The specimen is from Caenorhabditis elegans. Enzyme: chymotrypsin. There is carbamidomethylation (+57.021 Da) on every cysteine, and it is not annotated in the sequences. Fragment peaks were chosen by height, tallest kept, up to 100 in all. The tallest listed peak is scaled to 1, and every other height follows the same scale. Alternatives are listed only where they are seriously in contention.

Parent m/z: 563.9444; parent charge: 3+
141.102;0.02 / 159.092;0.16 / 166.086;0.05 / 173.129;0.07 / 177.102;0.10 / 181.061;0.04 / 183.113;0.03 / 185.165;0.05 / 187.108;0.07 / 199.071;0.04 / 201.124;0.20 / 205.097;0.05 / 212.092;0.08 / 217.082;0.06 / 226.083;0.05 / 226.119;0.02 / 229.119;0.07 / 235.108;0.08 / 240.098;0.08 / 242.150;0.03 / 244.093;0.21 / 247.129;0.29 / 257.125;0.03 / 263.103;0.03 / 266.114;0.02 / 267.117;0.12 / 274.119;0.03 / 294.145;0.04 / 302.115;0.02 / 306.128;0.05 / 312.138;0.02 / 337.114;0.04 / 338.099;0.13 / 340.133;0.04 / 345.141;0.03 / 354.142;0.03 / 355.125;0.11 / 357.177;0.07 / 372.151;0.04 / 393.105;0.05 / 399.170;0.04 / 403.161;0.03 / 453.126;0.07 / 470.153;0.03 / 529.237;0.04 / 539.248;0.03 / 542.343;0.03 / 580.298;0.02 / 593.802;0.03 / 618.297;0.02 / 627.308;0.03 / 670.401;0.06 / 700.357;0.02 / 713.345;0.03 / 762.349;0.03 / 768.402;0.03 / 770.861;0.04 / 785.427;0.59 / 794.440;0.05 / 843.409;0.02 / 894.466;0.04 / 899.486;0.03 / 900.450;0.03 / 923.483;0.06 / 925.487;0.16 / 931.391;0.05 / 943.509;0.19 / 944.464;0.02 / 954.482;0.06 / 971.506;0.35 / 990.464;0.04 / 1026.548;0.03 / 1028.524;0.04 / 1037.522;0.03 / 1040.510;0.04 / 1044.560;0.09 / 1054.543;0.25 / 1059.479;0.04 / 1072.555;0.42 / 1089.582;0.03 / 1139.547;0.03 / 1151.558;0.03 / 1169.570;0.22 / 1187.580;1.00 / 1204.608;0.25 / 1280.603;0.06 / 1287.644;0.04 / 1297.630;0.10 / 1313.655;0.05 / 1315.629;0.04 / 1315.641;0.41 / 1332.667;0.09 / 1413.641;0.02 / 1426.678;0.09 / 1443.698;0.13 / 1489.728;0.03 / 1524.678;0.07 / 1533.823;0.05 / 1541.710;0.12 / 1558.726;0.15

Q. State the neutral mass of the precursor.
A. The expression (m/z − 1.00728) × 3 evaluates to 1688.811 Da.

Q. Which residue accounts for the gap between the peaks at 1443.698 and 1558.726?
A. Subtraction gives 115.028, which matches the residue mass of aspartate (D) (115.027).

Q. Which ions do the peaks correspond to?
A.
- y_2 +DL, 247.13
- b_4, 542.34
- b_6 +GA, 670.40
- b_7 +D, 785.43
- b_8 +W, 971.51
- b_9 +T, 1072.56
- b_10 +D, 1187.58
- b_11 +Q, 1315.64
- b_12 +Q, 1443.70
- b_13 +D, 1558.73
- y_2-H2O, 229.12
- y_3-H2O, 357.18
- b_7-NH3, 768.40
- b_8-NH3, 954.48
- b_9-H2O, 1054.54
- b_10-H2O, 1169.57
- b_11-H2O, 1297.63
- b_12-NH3, 1426.68
- b_12-H2O²⁺, 713.35
- b_13-NH3, 1541.71
- b_13-H2O²⁺, 770.86
- a_8, 943.51
- a_9, 1044.56
- a_11, 1287.64
- internal-TD-H2O, 199.07
- internal-TD, 217.08
- internal-DQ, 244.09
- internal-QQ, 257.13
- internal-DW-CO, 274.12
- internal-DW, 302.12
- internal-TDQ, 345.14
- internal-DQQ, 372.15
- internal-DWT, 403.16
- imm. W, 159.09

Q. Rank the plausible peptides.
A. KKREGADWTDQQDL [confident]

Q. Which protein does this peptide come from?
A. Probable methylcrotonoyl-CoA carboxylase beta chain, mitochondrial (mccc-2, P34385), residues 535 to 548.

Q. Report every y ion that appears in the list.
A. y2.